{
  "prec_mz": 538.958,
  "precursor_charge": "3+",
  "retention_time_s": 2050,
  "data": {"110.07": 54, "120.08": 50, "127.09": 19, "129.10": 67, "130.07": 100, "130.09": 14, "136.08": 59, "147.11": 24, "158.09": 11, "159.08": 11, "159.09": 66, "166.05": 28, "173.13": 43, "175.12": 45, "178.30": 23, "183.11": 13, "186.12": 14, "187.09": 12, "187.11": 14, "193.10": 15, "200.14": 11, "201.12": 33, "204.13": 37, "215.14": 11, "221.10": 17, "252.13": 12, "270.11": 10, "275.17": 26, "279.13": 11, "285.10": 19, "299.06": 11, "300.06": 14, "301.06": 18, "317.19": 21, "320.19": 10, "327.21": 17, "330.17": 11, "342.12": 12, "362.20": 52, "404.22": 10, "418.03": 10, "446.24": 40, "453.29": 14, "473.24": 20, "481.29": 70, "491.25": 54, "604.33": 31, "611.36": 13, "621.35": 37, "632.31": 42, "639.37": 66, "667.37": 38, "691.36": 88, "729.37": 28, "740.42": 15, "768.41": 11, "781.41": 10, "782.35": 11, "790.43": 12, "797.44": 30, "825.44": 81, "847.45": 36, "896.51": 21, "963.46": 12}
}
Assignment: RLGPGWTGVSIESAGK [0.99]
Formula: C71H115N21O22
Monoisotopic mass: 1613.8526 Da
Matched intensity: 51%
Backbone bonds with an ion: 12 of 15
Protein: DnaJ homolog subfamily C member 10 (O3P69_013691, A0AAW0SR35)
Protein positions: 144-159
Organism: Scylla paramamosain
Stretches of unproven order: R1-G3, P4-G5
Peaks accounted for: 127.09 [b2-NH3++], 129.10 [y1-H2O], 130.09 [y1-NH3], 147.11 [y1], 159.09 [Imm-W], 186.12 [y2-H2O], 187.11 [y2-NH3], 204.13 [y2], 275.17 [y3], 327.21 [b3], 330.17 [internal SIE], 362.20 [y4], 404.22 [b8-H2O++], 453.29 [a5], 473.24 [y5-H2O], 481.29 [b5], 491.25 [y5], 604.33 [y6], 639.37 [a6], 667.37 [b6], 691.36 [y7], 740.42 [a7], 768.41 [b7], 790.43 [y8], 797.44 [a8], 825.44 [b8], 847.45 [y9]
Probably co-isolated: M[Oxidation]HGLTVDDPWEAAR, charge 3, m/z 538.58; its peaks: 175.12 [y1], 285.10 [b2], 317.19 [y3], 342.12 [b3], 446.24 [y4], 632.31 [y5], 729.37 [y6]

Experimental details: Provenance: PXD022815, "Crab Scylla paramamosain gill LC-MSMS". The sample comes from Scylla paramamosain. The proteins were cleaved with trypsin. Fragmentation by HCD; spectra measured on Orbitrap Fusion Lumos.